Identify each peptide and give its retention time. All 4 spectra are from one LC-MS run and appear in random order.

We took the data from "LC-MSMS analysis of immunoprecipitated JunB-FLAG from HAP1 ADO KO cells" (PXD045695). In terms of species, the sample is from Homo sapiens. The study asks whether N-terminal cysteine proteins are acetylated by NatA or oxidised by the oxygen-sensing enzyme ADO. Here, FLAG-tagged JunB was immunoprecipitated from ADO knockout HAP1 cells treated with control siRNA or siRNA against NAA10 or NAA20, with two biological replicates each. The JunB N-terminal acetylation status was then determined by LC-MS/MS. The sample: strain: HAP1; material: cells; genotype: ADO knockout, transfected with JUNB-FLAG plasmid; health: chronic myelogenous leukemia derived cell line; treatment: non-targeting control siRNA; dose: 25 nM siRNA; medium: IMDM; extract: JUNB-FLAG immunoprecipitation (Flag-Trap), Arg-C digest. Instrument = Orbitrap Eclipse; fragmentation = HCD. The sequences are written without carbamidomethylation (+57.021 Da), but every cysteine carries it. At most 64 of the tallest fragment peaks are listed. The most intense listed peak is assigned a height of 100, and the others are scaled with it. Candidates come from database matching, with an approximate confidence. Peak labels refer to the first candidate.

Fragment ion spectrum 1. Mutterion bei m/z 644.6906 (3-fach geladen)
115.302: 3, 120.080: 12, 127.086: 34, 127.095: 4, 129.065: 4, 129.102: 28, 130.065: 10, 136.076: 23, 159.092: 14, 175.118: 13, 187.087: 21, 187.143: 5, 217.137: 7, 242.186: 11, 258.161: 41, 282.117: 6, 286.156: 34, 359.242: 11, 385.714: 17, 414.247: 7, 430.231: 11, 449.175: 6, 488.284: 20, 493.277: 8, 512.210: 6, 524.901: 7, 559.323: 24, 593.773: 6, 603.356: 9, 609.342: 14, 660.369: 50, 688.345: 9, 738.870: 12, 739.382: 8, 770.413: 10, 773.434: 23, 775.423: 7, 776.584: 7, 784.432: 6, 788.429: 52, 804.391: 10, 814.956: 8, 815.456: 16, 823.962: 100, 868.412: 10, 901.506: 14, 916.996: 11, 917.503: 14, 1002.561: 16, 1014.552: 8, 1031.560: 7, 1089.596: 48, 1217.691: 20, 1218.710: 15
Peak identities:
mz,ion
175.118,y1 +R
359.242,y3 +AL
488.284,y4 +E
559.323,y5 +A
660.369,y6 +T
788.429,y7 +Q
901.506,y8 +I
1002.561,y9 +T
1089.596,y10 +S
1217.691,y11 +K
609.342,y11^2+
773.434,y14^2+ +SQL
823.962,y15^2+ +T
916.996,y16^2+ +W
286.156,b2 +VW
1031.560,b9
770.413,y7-18
385.714,y7-18^2+
493.277,y9-17^2+
814.956,y15-18^2+
815.456,y15-17^2+
258.161,a2
242.186,int LK
430.231,int TSQL
159.092,immonium W
917.503,y16^2+ M+1
First choice: VWTSQLKSTIQTAEALR (99%)
RT (min): 56.5

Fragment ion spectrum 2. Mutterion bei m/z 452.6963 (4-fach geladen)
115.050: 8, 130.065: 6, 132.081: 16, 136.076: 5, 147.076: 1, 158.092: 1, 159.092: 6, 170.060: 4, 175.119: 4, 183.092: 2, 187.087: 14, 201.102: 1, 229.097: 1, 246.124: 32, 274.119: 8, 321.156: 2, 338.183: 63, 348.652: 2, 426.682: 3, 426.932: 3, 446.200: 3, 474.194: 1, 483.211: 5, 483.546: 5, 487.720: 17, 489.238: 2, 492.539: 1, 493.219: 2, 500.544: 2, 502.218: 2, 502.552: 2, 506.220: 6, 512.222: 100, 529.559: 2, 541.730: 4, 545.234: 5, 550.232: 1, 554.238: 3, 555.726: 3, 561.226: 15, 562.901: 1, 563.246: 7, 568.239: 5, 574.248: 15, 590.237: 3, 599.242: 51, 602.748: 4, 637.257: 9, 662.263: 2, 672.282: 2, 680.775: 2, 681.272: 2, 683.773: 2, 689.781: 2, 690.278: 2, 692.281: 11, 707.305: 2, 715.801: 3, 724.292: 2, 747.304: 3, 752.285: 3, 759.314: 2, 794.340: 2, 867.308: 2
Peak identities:
mz,ion
175.119,y1 +R
338.183,y2 +Y
568.239,y4 +DD
487.720,y7^2+ +YSR
545.234,y8^2+ +D
602.748,y9^2+ +D
483.211,y11^3+ +SR
512.222,y12^3+ +S
574.248,y13^3+ +W
274.119,b2 +SW
158.092,y1-17
321.156,y2-17
707.305,y5-17
794.340,y6-17
672.282,y10-17^2+
715.801,y11-17^2+
759.314,y12-17^2+
246.124,a2
446.200,int SSRD
474.194,int SRDD
136.076,immonium Y
159.092,immonium W
483.546,y11^3+ M+1
First choice: SWSSRDDYSRDDYR (99%)
RT (min): 23.5

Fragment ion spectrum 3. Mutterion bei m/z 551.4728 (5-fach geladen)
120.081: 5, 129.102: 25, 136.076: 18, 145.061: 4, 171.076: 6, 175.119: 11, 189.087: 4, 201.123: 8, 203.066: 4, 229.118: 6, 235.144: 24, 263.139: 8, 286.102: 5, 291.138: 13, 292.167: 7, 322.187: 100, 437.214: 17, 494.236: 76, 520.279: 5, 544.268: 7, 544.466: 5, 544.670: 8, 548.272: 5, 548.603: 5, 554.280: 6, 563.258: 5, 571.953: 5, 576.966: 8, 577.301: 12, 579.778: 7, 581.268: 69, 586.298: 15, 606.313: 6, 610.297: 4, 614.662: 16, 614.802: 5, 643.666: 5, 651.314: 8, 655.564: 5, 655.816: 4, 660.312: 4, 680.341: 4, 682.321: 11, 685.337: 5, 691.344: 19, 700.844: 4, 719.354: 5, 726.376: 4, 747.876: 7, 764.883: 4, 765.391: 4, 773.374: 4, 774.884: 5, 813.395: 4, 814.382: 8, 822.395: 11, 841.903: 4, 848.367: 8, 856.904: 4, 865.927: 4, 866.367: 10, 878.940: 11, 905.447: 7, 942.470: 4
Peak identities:
mz,ion
175.119,y1 +R
322.187,y2 +F
437.214,y3 +D
494.236,y4 +G
581.268,y5 +S
291.138,y5^2+
682.321,y6 +T
263.139,b2 +VY
520.279,b4 +KE
651.314,b5 +M
814.382,b6 +Y
942.470,b7 +K
579.778,b9^2+ +TD
700.844,b11^2+ +LE
764.883,b12^2+ +K
822.395,b13^2+ +D
548.603,b13^3+
878.940,b14^2+ +I
586.298,b14^3+
691.344,b17^3+ +ISD
563.258,y5-18
866.367,y8-18
813.395,b13-18^2+
235.144,a2
145.061,int SG
171.076,int TS-18
189.087,int TS
201.123,int IS
203.066,int SD
229.118,int DL
292.167,int YK
120.081,immonium F
136.076,immonium Y
765.391,b12^2+ M+1
First choice: VYKEMYKTDLEKDIISDTSGDFR (99%)
RT (min): 50.4

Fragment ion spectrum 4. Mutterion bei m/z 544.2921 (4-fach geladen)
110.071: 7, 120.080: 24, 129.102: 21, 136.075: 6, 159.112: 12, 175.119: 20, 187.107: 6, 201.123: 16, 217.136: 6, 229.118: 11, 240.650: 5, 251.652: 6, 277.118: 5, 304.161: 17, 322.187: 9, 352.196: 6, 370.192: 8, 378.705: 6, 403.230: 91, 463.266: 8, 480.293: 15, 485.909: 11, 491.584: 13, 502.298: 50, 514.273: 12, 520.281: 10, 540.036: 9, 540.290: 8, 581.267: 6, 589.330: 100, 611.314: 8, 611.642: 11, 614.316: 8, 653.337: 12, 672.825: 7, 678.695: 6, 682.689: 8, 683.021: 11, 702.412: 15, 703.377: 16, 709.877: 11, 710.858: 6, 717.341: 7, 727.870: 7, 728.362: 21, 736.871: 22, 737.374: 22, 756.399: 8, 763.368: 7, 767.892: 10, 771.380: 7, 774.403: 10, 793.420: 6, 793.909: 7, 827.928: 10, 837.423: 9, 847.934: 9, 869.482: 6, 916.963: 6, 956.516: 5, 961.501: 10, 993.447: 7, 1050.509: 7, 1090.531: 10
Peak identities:
mz,ion
175.119,y1 +R
304.161,y2 +E
403.230,y3 +V
502.298,y4 +V
251.652,y4^2+
589.330,y5 +S
702.412,y6 +L
961.501,y9 +GSD
1090.531,y10 +E
653.337,y12^2+ +SK
709.877,y13^2+ +I
774.403,y14^2+ +E
847.934,y15^2+ +F
611.314,y16^3+ +H
682.689,y18^3+ +TL
480.293,b4
240.650,b4^2+
756.399,b6 +FE
378.705,b6^2+
869.482,b7 +I
956.516,b8 +S
736.871,b13^2+
491.584,b13^3+
793.420,b14^2+ +L
463.266,b4-17
370.192,b6-17^2+
727.870,b13-18^2+
728.362,b13-17^2+
827.928,b15-18^2+
540.036,p-17^4+
159.112,int SV-28
187.107,int SV
201.123,int IS
229.118,int DL
277.118,int FE
352.196,int TLH
110.071,immonium H
120.080,immonium F
540.290,p-17^4+ M+1
683.021,y18^3+ M+1
737.374,b13^2+ M+1
First choice: KTLHFEISKEGSDLSVVER (99%)
RT (min): 39.3